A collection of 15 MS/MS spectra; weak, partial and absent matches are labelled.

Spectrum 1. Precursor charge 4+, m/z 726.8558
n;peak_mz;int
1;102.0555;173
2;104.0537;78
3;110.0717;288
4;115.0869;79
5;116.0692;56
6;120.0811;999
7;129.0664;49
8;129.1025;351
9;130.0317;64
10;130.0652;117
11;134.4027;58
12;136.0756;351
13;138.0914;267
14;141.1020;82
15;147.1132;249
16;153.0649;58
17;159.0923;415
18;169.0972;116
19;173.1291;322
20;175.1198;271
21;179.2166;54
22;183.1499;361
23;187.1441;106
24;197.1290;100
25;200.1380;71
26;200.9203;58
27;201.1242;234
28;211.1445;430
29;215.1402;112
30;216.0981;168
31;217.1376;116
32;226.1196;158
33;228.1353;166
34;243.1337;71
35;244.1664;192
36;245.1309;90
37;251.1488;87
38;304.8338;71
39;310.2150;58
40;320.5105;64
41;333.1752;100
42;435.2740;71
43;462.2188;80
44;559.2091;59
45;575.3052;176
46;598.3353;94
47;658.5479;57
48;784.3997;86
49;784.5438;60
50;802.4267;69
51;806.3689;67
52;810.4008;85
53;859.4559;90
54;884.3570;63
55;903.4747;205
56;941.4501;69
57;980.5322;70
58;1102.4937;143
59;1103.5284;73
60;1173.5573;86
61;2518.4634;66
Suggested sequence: IHEM[+15.9949]EEQLQKEEAEFITNLLEEGK as its M+1 isotope
Match confidence: fairly high
Formula: C125H199N31O46S; Calculated mass: 2902.3906 Da; Precursor neutral mass: 2903.394 Da (M+1 peak); Stretches of unproven order: I1-H2, E3-A13, E14-I16, N18-L19, E22-G23
Explained peaks:
- imm(F), 120.0811
- y1-H2O, 129.1025
- imm(H), 110.0717
- y1, 147.1132
- y8, 903.4747
- y5, 575.3052
- imm(E), 102.0555
- y3, 333.1752
- b2, 251.1488
- y4, 462.2188
- imm(M), 104.0537
- y7, 802.4267
- b13++, 806.3689

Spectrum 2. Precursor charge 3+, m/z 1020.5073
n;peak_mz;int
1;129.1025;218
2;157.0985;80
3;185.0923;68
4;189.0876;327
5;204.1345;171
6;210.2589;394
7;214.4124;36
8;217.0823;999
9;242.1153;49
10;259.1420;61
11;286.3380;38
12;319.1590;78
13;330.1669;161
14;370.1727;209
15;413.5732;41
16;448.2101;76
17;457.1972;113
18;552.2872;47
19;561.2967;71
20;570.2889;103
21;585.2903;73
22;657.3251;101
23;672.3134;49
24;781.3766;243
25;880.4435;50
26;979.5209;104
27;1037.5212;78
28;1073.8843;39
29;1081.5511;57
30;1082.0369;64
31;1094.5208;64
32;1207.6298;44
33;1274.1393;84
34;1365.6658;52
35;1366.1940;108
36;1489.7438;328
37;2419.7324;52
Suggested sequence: SELPSGQSLSPETEKPNALDVVGYIEN[+0.9840]GK
Match confidence: fairly high
Formula: C132H211N33O50; Calculated mass: 3058.4983 Da; Precursor neutral mass: 3058.500 Da; Stretches of unproven order: S1-E2, P4-S10, P11-K15, P16-A18, G23-Y24, G28-K29
Explained peaks:
- b2, 217.0823
- y14, 1489.7438
- a2, 189.0876
- y7, 781.3766
- y1-H2O, 129.1025
- PSGQ internal, 370.1727
- y2, 204.1345
- b3, 330.1669
- PETE internal, 457.1972
- y9, 979.5209
- PSGQSL internal, 570.2889
- VG internal, 157.0985
- y3, 319.1590
- y19++, 1037.5212
- y4, 448.2101
- PETEK internal, 585.2903
- y5, 561.2967
- PS internal, 185.0923
- y10, 1094.5208
- b21-NH3++, 1082.0369
- b21-H2O++, 1081.5511
- y26++, 1365.6658
- y8, 880.4435
- PSG internal, 242.1153
- y11, 1207.6298

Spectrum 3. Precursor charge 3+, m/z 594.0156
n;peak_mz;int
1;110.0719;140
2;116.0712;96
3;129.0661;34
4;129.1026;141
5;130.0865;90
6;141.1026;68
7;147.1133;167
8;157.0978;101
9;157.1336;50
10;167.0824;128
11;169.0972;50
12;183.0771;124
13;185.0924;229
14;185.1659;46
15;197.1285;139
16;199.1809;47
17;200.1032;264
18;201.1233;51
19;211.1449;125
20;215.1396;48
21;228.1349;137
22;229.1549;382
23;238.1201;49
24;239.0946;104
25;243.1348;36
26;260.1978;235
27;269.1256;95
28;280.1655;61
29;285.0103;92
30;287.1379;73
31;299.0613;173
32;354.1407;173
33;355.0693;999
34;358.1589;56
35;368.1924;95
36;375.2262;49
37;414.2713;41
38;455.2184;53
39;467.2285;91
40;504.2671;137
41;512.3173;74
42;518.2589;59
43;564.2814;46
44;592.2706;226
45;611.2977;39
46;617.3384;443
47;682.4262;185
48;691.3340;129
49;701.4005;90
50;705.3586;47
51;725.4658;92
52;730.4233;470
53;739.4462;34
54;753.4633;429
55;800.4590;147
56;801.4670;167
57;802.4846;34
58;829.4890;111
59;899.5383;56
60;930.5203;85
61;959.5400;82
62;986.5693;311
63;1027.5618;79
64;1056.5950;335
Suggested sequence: R[+14.0157]LLDLGAPSIIVQNEK
Match confidence: very low
Next best: RLLD[+14.0157]LGAPSIIVQNEK (very low)
The site of the modification is ambiguous.
Precursor neutral mass: 1779.025 Da
Explained peaks (first sequence):
- y6, 730.4233
- b7, 753.4633
- b6, 682.4262
- y1, 147.1133
- y1-H2O, 129.1026
- a7, 725.4658
- y1-NH3, 130.0865
- y8, 930.5203
- y9, 1027.5618
- b4, 512.3173
- y4, 518.2589

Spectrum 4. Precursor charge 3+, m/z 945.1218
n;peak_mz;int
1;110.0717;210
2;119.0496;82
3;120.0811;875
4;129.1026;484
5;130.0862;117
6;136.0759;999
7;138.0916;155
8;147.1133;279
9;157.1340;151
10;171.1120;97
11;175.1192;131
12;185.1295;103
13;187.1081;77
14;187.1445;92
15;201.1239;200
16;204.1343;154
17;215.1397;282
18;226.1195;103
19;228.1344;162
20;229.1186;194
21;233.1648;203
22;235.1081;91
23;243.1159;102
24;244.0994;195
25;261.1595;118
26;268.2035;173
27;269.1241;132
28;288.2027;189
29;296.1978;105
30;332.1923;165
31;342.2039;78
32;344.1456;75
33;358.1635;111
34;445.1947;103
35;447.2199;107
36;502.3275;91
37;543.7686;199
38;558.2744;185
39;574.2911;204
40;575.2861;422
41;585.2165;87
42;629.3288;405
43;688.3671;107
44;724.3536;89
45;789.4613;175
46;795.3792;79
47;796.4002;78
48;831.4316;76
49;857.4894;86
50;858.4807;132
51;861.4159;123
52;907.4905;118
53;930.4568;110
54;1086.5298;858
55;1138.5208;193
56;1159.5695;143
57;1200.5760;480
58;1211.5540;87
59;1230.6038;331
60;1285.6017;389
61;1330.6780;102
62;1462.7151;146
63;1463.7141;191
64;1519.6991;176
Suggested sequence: KMGYMLALDDFYAINPQDEDLLEK as its M+1 isotope
Match confidence: fairly high
Formula: C127H194N28O41S2; Calculated mass: 2831.3398 Da; Precursor neutral mass: 2832.344 Da (M+1 peak); Stretches of unproven order: K1-L6, L8-D10, Y12-A13, P16-Q17, D18-D20, L21-E23
Explained peaks:
- imm(Y), 136.0759
- imm(F), 120.0811
- y9, 1086.5298
- y1-H2O, 129.1026
- y10, 1200.5760
- b11, 1285.6017
- y1, 147.1133
- y9++, 543.7686
- b10, 1138.5208
- b13, 1519.6991
- y7, 861.4159
- y1-NH3, 130.0862
- EDL internal, 358.1635
- b2-NH3, 243.1159
- y4, 502.3275
- b6, 724.3536
- PQDED internal, 585.2165
- b7, 795.3792
- DLL internal, 342.2039
- LDD internal, 344.1456

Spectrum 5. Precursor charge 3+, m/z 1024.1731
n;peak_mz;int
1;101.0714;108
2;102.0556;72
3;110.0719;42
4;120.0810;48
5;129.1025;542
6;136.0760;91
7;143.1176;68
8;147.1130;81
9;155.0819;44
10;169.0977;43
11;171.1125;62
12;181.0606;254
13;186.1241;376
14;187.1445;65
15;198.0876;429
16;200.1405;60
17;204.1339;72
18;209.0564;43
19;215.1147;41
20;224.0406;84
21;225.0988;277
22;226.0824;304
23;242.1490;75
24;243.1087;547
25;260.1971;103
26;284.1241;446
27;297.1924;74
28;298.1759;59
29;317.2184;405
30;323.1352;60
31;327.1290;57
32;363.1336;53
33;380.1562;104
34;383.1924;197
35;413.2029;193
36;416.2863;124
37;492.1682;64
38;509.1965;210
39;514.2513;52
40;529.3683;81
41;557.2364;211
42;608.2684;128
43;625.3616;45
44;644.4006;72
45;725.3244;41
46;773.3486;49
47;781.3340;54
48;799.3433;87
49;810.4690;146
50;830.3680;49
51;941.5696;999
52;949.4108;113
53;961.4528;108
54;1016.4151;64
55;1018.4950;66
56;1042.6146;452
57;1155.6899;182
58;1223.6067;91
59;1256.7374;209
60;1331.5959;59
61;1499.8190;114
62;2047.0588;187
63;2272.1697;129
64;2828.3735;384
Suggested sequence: QNPGEVC[+71.0371]PAKW[+31.9898]EEGGETLTPSLDLVGKI
Match confidence: very low
Precursor neutral mass: 3069.497 Da
Explained peaks:
- y9, 941.5696
- b2, 243.1087
- y10, 1042.6146
- PGE internal, 284.1241
- y3, 317.2184
- y26, 2828.3735
- GK internal, 186.1241
- b2-NH3, 226.0824
- b2-H2O, 225.0988
- PGEVC[+71.0371] internal, 557.2364
- b5-NH3, 509.1965
- y12, 1256.7374
- PGEV internal, 383.1924
- PSLD internal, 413.2029
- y11, 1155.6899
- y21, 2272.1697
- b6-NH3, 608.2684
- y4, 416.2863
- y15, 1499.8190
- b9-H2O, 949.4108
- a1, 101.0714
- b4-NH3, 380.1562
- y2, 260.1971
- y22++, 1223.6067
- b7, 799.3433
- y5, 529.3683
- PAK internal, 297.1924
- y6, 644.4006
- imm(E), 102.0556
- p-NH3+++, 1018.4950
- b3-NH3, 323.1352
- AK internal, 200.1405
- PSL internal, 298.1759
- b7-H2O, 781.3340
- PAKW[+31.9898]EE internal, 773.3486
- PG internal, 155.0819
- PA internal, 169.0977
- a2, 215.1147

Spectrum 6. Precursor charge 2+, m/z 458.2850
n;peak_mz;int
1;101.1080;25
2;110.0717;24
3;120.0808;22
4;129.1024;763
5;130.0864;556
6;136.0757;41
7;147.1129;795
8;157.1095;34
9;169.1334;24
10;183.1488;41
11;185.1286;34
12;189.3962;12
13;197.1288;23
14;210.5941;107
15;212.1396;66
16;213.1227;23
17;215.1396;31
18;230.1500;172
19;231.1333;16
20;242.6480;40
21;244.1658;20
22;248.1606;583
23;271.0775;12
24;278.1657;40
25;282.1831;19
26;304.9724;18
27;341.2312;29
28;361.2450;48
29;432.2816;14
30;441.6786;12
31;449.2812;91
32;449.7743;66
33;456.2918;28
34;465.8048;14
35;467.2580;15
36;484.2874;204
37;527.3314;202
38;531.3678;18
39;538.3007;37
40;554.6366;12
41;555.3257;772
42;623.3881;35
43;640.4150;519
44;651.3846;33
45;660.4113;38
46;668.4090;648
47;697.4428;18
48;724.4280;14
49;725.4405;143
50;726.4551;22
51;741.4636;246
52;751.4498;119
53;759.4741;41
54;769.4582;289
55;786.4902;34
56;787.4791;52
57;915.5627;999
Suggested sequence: RLAE[+14.0157]ALTK
Match confidence: fairly high
Formula: C40H74N12O12; Calculated mass: 914.5549 Da; Precursor neutral mass: 914.555 Da; Stretches of unproven order: R1-A3
Explained peaks:
- p, 915.5627
- y1, 147.1129
- b5, 555.3257
- y1-H2O, 129.1024
- b6, 668.4090
- y2, 248.1606
- y1-NH3, 130.0864
- a6, 640.4150
- b7, 769.4582
- a7, 741.4636
- b4, 484.2874
- a5, 527.3314
- y2-H2O, 230.1500
- b7-H2O, 751.4498
- p-H2O++, 449.2812
- p-NH3++, 449.7743
- y3, 361.2450
- b5++, 278.1657
- b4++, 242.6480
- b5-NH3, 538.3007
- LA internal, 185.1286
- b6-NH3, 651.3846
- LT internal, 215.1396
- b3, 341.2312
- a4, 456.2918
- imm(K), 101.1080
- LT-H2O internal, 197.1288
- y2-NH3, 231.1333
- b4-NH3, 467.2580
- y4, 432.2816

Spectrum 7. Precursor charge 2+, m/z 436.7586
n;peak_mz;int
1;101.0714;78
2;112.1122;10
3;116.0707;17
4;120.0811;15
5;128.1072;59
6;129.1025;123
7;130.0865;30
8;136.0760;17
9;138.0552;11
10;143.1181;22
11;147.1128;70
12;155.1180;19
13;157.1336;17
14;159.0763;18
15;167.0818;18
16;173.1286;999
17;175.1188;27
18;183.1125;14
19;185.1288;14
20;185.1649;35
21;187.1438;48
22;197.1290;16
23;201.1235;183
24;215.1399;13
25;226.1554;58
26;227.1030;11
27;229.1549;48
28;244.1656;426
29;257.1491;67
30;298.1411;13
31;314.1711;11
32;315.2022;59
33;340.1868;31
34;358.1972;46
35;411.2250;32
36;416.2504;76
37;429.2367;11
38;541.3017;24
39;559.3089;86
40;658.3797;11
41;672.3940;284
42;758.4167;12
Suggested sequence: TVIE[+14.0157]TAPK
Match confidence: fairly high
Formula: C39H69N9O13; Calculated mass: 871.5015 Da; Precursor neutral mass: 871.503 Da; Stretches of unproven order: T1-V2
Explained peaks:
- a2, 173.1286
- y2, 244.1656
- y6, 672.3940
- b2, 201.1235
- y1-H2O, 129.1025
- y5, 559.3089
- y4, 416.2504
- y1, 147.1128
- IE[+14.0157] internal, 257.1491
- y3, 315.2022
- y2-H2O, 226.1554
- IE[+14.0157]-CO internal, 229.1549
- IE[+14.0157]T internal, 358.1972
- IE[+14.0157]T-H2O internal, 340.1868
- y1-NH3, 130.0865
- y5-H2O, 541.3017
- b2-H2O, 183.1125
- IE[+14.0157]TA internal, 429.2367

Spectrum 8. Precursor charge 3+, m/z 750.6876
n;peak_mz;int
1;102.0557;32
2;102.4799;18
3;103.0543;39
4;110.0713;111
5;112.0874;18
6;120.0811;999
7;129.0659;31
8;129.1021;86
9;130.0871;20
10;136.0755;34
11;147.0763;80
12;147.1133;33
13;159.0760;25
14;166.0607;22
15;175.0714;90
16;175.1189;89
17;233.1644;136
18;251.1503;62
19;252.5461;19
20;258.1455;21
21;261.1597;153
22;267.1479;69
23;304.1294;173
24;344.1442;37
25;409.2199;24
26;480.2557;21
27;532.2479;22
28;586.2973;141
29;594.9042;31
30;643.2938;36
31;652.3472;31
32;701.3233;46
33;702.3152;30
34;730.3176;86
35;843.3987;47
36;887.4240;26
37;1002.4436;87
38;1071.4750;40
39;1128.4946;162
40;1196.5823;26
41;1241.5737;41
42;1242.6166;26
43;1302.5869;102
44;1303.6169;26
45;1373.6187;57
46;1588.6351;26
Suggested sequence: SSFFGTLHAN[+0.9840]GKDSVDFYTR
Match confidence: fairly high
Formula: C101H144N26O33; Calculated mass: 2249.0389 Da; Precursor neutral mass: 2249.041 Da; Stretches of unproven order: F3-H8, G11-K12, S14-V15, F17-T19
Explained peaks:
- imm(F), 120.0811
- b3-H2O, 304.1294
- y4, 586.2973
- imm(H), 110.0713
- y11, 1302.5869
- b2, 175.0714
- y1, 175.1189
- y8, 1002.4436
- a2, 147.0763
- LH internal, 251.1503
- y12, 1373.6187
- y5, 701.3233
- y11-NH3++, 643.2938
- imm(Y), 136.0755
- y7, 887.4240
- GT internal, 159.0760
- GTLH internal, 409.2199
- b10++, 532.2479
- imm(R-NH3), 112.0874

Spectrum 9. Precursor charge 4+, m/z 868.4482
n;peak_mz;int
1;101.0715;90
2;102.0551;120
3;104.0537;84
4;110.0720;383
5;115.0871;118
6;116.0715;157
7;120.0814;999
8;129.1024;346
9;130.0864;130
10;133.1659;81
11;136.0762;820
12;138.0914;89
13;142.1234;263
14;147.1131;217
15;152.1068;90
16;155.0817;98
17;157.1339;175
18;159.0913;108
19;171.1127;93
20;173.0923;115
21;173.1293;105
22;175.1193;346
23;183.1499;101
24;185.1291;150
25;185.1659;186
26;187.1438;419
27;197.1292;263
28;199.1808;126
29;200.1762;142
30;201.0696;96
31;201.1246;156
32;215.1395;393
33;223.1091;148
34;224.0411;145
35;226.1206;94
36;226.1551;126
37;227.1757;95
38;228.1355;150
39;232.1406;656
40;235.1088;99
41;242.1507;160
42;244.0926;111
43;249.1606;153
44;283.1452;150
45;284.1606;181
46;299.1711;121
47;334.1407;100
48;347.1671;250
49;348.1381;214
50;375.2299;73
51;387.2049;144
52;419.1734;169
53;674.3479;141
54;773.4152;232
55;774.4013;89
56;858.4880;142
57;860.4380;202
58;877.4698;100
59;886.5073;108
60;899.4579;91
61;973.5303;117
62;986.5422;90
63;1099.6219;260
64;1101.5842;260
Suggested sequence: LTSYITALTGPKLEGEVDGPEEFHLVIVDN[+0.9840]GR
Match confidence: low
Precursor neutral mass: 3469.764 Da
Explained peaks:
- imm(F), 120.0814
- imm(Y), 136.0762
- y2, 232.1406
- a2, 187.1438
- b2, 215.1395
- imm(H), 110.0720
- y1, 175.1193
- b2-H2O, 197.1292
- y3, 347.1671
- y7, 773.4152
- b3-H2O, 284.1606
- AL-CO internal, 157.1339
- AL internal, 185.1291
- y6, 674.3479
- PK internal, 226.1551
- imm(E), 102.0551
- TA internal, 173.0923
- y8, 886.5073
- GP internal, 155.0817

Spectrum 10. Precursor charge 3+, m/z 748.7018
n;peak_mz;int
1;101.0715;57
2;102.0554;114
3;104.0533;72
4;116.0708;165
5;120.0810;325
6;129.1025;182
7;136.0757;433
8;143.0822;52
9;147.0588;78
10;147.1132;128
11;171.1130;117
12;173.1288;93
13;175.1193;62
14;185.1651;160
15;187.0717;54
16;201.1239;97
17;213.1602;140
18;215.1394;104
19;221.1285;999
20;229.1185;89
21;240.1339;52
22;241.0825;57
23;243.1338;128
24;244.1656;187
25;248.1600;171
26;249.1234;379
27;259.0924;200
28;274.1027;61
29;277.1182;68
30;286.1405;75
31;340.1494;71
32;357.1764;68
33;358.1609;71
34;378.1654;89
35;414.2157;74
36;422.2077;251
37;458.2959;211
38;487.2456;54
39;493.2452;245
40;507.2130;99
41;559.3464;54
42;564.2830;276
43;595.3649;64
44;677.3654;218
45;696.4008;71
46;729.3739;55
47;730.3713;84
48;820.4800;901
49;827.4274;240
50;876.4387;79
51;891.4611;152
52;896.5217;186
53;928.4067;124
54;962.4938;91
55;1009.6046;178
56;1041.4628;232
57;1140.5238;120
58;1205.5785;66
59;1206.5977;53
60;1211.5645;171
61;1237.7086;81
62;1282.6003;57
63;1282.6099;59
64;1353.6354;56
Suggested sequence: STEINHDMLVAAAE[+14.0157]AIAAC[+71.0371]TK
Match confidence: low
Precursor neutral mass: 2243.084 Da
Explained peaks:
- y5, 564.2830
- y3, 422.2077
- y4, 493.2452
- b9, 1041.4628
- y6, 677.3654
- y1-H2O, 129.1025
- y2, 248.1600
- b11, 1211.5645
- y2-NH3++, 116.0708
- y8, 891.4611
- y1, 147.1132
- b10, 1140.5238
- imm(E), 102.0554
- y9, 962.4938
- b17++, 876.4387
- AAE[+14.0157] internal, 286.1405
- imm(M), 104.0533
- EIN internal, 357.1764
- b12, 1282.6099
- b13, 1353.6354

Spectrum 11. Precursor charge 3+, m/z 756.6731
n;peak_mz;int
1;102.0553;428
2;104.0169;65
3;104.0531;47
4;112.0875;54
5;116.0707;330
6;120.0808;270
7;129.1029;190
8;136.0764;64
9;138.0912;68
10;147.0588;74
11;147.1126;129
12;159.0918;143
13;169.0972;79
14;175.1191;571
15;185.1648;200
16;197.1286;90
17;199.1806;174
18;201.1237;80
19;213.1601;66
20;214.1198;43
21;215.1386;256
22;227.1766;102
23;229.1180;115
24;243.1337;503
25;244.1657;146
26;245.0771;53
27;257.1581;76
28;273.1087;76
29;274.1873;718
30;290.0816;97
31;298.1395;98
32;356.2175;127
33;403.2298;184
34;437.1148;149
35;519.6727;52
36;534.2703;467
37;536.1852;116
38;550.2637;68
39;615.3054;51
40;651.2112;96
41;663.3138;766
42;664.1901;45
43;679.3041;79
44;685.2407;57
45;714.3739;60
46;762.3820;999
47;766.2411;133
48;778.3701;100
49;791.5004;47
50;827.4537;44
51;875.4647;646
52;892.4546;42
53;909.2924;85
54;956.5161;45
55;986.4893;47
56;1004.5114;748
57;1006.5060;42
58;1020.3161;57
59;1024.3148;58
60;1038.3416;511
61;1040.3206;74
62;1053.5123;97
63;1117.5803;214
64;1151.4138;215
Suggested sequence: C[+71.0371]DM[+15.9949]VDDE[+14.0157]ELLELVEMEVR
Match confidence: very low
Precursor neutral mass: 2266.997 Da
Explained peaks:
- y6, 762.3820
- y5, 663.3138
- y8, 1004.5114
- y2, 274.1873
- y7, 875.4647
- y1, 175.1191
- b8, 1038.3416
- EL internal, 243.1337
- y4, 534.2703
- imm(E), 102.0553
- EL-CO internal, 215.1386
- b9, 1151.4138
- y9, 1117.5803
- LV-CO internal, 185.1648
- y3, 403.2298
- LL-CO internal, 199.1806
- b3, 437.1148
- b6, 766.2411
- ELL internal, 356.2175
- b4, 536.1852
- VE internal, 229.1180
- LL internal, 227.1766
- b2, 290.0816
- b5, 651.2112
- b7, 909.2924
- VE-CO internal, 201.1237
- y2-NH3, 257.1581
- E[+14.0157]E internal, 273.1087
- a1, 147.0588
- LV internal, 213.1601
- imm(R-NH3), 112.0875
- y8-H2O, 986.4893
- imm(M), 104.0531

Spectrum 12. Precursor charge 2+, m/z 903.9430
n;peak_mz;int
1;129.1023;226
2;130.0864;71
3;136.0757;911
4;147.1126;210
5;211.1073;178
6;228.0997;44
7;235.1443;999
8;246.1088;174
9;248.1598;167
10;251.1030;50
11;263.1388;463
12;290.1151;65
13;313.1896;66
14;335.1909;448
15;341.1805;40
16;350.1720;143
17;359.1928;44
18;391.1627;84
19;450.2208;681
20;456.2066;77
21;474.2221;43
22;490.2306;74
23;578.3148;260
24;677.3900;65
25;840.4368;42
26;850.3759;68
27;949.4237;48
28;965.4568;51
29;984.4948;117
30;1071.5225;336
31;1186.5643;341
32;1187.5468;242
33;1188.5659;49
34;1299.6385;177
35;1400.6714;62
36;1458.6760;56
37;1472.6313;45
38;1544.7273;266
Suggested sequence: VYSGTLDSGSYVKN[+0.9840]STK
Match confidence: high
Formula: C78H123N19O30; Calculated mass: 1805.8683 Da; Precursor neutral mass: 1805.871 Da; Stretches of unproven order: V1-Y2, G9-S10
Explained peaks:
- a2, 235.1443
- imm(Y), 136.0757
- y4, 450.2208
- b2, 263.1388
- y3, 335.1909
- y11, 1186.5643
- y10, 1071.5225
- y15, 1544.7273
- y5, 578.3148
- y1-H2O, 129.1023
- y1, 147.1126
- y12, 1299.6385
- SGT internal, 246.1088
- y2, 248.1598
- b3, 350.1720
- y9, 984.4948
- b5-H2O, 490.2306
- y1-NH3, 130.0864
- y6, 677.3900
- y13, 1400.6714
- YS internal, 251.1030
- b10-H2O, 949.4237
- SGTL internal, 359.1928
- y7, 840.4368

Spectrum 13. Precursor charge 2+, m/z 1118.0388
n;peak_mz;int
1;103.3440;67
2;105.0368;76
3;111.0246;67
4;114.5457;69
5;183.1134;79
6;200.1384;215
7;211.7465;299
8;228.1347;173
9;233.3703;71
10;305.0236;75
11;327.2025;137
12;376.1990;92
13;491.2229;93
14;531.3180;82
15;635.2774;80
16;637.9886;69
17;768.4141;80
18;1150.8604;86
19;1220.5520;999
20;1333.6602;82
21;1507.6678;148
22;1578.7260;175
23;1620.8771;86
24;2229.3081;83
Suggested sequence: QVVSAATAC[+71.0371]IPFLE[+14.0157]NDDSNR
Match confidence: very low
Next best: QVVSAATAC[+71.0371]IPFLEND[+14.0157]DSNR (very low)
The site of the modification is ambiguous.
Precursor neutral mass: 2234.063 Da
Explained peaks (first sequence):
- y10, 1220.5520
- a2, 200.1384
- y13, 1578.7260
- b2, 228.1347
- y12, 1507.6678
- b3, 327.2025
- y4, 491.2229
- y3, 376.1990
- y11, 1333.6602

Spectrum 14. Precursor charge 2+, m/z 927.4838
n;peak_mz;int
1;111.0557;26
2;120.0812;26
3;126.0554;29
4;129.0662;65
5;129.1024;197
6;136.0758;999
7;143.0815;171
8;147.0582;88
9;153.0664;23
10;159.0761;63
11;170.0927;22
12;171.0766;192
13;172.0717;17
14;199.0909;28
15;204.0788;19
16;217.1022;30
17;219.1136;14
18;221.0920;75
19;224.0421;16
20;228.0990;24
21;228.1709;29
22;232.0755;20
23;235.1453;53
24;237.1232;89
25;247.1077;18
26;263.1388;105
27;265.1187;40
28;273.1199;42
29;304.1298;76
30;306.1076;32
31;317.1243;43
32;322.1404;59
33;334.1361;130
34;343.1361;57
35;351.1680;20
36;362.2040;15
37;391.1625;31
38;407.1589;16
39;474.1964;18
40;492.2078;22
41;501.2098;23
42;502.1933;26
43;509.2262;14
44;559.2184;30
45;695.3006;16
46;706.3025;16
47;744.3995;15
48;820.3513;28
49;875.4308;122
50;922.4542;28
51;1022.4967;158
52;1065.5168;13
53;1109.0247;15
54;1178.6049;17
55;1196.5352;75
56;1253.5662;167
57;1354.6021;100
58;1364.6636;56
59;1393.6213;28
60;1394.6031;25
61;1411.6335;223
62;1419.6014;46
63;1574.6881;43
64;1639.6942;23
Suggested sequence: VYVKGELE[+14.0157]GINFGESAK
Match confidence: very low
Precursor neutral mass: 1852.953 Da
Explained peaks:
- imm(Y), 136.0758
- y1-H2O, 129.1024
- FGE internal, 334.1361
- b2, 263.1388
- y13, 1364.6636
- a2, 235.1453
- y9, 922.4542
- imm(F), 120.0812
- y11, 1178.6049
- b3, 362.2040
- y10, 1065.5168

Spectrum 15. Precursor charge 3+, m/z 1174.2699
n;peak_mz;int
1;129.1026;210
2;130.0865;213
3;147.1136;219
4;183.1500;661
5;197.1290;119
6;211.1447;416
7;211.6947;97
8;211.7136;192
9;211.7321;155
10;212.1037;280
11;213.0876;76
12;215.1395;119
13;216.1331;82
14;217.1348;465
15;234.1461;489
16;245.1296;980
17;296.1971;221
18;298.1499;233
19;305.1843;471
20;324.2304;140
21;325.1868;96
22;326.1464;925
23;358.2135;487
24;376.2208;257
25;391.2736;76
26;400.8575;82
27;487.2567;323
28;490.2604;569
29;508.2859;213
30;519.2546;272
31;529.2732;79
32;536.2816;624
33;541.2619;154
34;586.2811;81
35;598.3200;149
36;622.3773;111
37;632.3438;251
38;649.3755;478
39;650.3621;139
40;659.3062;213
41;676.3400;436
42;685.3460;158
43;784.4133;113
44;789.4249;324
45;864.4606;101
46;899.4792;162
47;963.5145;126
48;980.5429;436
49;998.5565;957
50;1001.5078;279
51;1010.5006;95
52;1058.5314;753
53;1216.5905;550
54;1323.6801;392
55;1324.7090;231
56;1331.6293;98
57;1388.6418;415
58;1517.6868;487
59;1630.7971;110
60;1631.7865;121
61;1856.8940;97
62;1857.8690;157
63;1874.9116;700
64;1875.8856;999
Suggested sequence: ITVSN[+0.9840]GVLNVPNNPIIPFIEGDGTGPDIWNAASK
Match confidence: medium
Next best: ITVSNGVLN[+0.9840]VPNNPIIPFIEGDGTGPDIWNAASK (very low)
The site of the modification is ambiguous.
Precursor neutral mass: 3519.788 Da
Explained peaks (first sequence):
- PF internal, 245.1296
- b10, 998.5565
- PNN internal, 326.1464
- y10, 1058.5314
- y18, 1874.9116
- PI-CO internal, 183.1500
- PNNPI internal, 536.2816
- y5, 490.2604
- y12, 1216.5905
- y2, 234.1461
- y4-H2O, 358.2135
- y15, 1517.6868
- y3, 305.1843
- PF-CO internal, 217.1348
- y6, 676.3400
- b10-H2O, 980.5429
- PI internal, 211.1447
- y14, 1388.6418
- b13, 1323.6801
- y7, 789.4249
- PFIE internal, 487.2567
- PN internal, 212.1037
- y9, 1001.5078
- y4, 376.2208
- b3-H2O, 296.1971
- y1, 147.1136
- y6-NH3, 659.3062
- y1-NH3, 130.0865
- y1-H2O, 129.1026
- b9, 899.4792
- y18-NH3, 1857.8690
- PII internal, 324.2304
- y16 M+1, 1631.7865
- b2, 215.1395
- b2-H2O, 197.1290
- y16, 1630.7971
- y13, 1331.6293
- y18-H2O, 1856.8940
- NPI internal, 325.1868
- y2-H2O, 216.1331
- PD internal, 213.0876

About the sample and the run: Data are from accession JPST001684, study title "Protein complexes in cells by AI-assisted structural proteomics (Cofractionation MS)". The sample material stems from Bacillus subtilis subsp. subtilis str. 168. Enzyme used for proteolysis: trypsin. For these measurements the instrument was Q Exactive.